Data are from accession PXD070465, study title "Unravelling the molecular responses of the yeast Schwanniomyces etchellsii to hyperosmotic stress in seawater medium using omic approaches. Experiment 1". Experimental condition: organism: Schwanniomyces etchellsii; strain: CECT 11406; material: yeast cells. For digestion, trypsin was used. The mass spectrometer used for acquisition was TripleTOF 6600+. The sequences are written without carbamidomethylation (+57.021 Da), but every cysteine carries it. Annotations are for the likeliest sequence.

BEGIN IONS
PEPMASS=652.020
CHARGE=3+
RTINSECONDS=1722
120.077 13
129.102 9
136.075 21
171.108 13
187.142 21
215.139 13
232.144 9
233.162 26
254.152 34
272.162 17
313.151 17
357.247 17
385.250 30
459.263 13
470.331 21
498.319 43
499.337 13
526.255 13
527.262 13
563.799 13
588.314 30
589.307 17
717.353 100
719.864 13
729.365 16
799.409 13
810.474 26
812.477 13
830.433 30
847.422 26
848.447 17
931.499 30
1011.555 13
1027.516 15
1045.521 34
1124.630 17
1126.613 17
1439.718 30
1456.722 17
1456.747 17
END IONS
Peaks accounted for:
| m/z | ion |
|---|---|
| 232.144 | y2 +GR |
| 459.263 | y4 +QV |
| 588.314 | y5 +E |
| 717.353 | y6 +E |
| 830.433 | y7 +L |
| 931.499 | y8 +T |
| 1045.521 | y9 +N |
| 1456.747 | y13 |
| 215.139 | b2 +LT |
| 272.162 | b3 +G |
| 385.250 | b4 +L |
| 498.319 | b5 +L |
| 810.474 | b8 +PSQ |
| 1124.630 | b11 +VNT |
| 1027.516 | y9-H2O |
| 563.799 | y10-H2O++ |
| 1439.718 | y13-NH3 |
| 719.864 | y13-H2O++ |
| 254.152 | b3-H2O |
| 187.142 | a2 |
| 357.247 | a4 |
| 313.151 | internal PSQ |
Assignment: LTGLLPSQVNTLEEQVGR (90%)
Mods: none
Calculated monoisotopic mass: 1953.0531 Da
Matched intensity: 66%
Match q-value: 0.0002
Residues the ladder does not order: L1-T2, P6-Q8, Q15-V16, G17-R18